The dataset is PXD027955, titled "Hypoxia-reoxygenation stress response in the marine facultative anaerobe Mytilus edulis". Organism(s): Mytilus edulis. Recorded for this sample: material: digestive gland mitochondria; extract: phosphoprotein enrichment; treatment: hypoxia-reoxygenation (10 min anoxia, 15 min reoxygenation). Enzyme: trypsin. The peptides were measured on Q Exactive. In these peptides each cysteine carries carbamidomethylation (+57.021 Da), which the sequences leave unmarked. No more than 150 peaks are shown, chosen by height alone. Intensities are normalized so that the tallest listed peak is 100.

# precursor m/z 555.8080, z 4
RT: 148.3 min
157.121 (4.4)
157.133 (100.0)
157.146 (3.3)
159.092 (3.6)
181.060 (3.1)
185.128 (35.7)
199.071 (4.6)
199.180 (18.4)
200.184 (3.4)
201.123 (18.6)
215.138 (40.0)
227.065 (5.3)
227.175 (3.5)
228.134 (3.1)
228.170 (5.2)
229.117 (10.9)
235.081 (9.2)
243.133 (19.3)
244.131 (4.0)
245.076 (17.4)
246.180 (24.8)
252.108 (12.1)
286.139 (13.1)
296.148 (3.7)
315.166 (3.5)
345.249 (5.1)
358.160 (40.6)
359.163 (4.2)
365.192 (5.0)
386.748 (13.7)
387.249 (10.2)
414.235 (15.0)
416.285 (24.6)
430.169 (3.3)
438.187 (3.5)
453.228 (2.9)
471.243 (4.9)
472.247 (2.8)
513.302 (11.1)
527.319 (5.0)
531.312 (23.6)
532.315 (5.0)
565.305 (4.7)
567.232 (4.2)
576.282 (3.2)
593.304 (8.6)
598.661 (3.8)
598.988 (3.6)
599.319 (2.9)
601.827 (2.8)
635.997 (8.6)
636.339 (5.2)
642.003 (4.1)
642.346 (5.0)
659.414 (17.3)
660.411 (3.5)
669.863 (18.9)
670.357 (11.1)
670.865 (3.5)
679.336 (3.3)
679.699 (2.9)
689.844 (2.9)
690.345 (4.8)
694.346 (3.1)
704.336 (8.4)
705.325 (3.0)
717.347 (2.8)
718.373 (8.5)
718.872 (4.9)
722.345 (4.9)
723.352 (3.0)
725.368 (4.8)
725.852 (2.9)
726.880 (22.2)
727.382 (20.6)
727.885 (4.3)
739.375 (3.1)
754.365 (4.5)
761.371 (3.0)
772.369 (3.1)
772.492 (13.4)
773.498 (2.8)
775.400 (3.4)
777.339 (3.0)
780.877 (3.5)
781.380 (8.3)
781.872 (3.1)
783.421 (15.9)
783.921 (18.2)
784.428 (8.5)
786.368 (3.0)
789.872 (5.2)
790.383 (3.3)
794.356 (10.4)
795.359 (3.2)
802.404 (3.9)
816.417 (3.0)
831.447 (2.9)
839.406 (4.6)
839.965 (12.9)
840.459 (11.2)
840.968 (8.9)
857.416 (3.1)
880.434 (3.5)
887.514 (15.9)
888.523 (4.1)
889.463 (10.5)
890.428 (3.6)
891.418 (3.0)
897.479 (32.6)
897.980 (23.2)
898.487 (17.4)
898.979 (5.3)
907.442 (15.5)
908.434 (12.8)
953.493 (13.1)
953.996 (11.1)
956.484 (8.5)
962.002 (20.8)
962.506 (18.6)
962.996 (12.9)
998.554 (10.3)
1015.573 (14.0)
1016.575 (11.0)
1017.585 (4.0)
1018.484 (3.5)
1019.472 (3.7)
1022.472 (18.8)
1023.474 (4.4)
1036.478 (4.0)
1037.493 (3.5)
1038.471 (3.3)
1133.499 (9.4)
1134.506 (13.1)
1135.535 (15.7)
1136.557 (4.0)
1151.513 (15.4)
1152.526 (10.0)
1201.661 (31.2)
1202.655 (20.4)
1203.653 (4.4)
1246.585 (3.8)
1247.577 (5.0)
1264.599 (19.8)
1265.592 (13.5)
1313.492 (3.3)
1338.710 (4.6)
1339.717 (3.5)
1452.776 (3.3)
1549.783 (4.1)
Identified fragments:
  157.133 a2
  358.160 internal IED
  215.138 internal IE-CO
  185.128 b2
  897.479 y15 2+
  1201.661 y10
  246.180 y2
  416.285 y4
  531.312 y5
  897.980 y15 2+ isotope
  726.880 y12 2+
  962.002 y16 2+
  727.382 y12 2+ isotope
  1202.655 y10 isotope
  243.133 internal IE
  669.863 y11 2+
  201.123 internal DL-CO
  962.506 y16 2+ isotope
  199.180 internal LI-CO
  783.921 y13 2+ isotope
  898.487 y15 2+ 2nd isotope
  245.076 internal ED
  659.414 y6
  887.514 y8
  783.421 y13 2+
  414.235 internal KDAV
  1015.573 y9
  386.748 y7 2+
  772.492 y7
  953.493 y16-NH3 2+
  286.139 internal DAV
  839.965 y14 2+
  252.108 internal NH
  513.302 y5-H2O
  953.996 y16-NH3 2+ isotope
  1016.575 y9 isotope
  229.117 internal DL
  998.554 y9-NH3
  387.249 y7 2+ isotope
  784.428 y13 2+ 2nd isotope
  718.373 y12-NH3 2+
  227.065 internal ED-H2O
  228.170 y2-H2O
  345.249 y3
  532.315 y5 isotope
  365.192 internal LNH
  718.872 y12-NH3 2+ isotope
  471.243 internal LIED
  1338.710 y11
  1203.653 y10 2nd isotope
  727.885 y12 2+ 2nd isotope
  359.163 internal IED isotope
  567.232 internal HWQD
  888.523 y8 isotope
  1017.585 y9 2nd isotope
  244.131 internal KD
  598.661 y15 3+
  159.092 immonium W
  1339.717 y11 isotope
  438.187 internal NHW
  315.166 internal KDA
  227.175 internal LI
  200.184 internal LI-CO isotope
  430.169 internal WQD
  228.134 internal LN
  831.447 y14-NH3 2+
  773.498 y7 isotope
  472.247 internal LIED isotope
Proposed peptide: ALIEDLLNHWQDLKDAVVK
Confidence: 99%
Mods: none; Chemical formula: C101H162N26O30; Calculated mass: 2219.1950 Da; Share of listed intensity explained: 66%; Bonds covered: 16 of 18; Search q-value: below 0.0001; Species: Mytilus edulis; Precursor neutral mass: 2219.203 Da; Residues the ladder does not order: A1-L2, V18-K19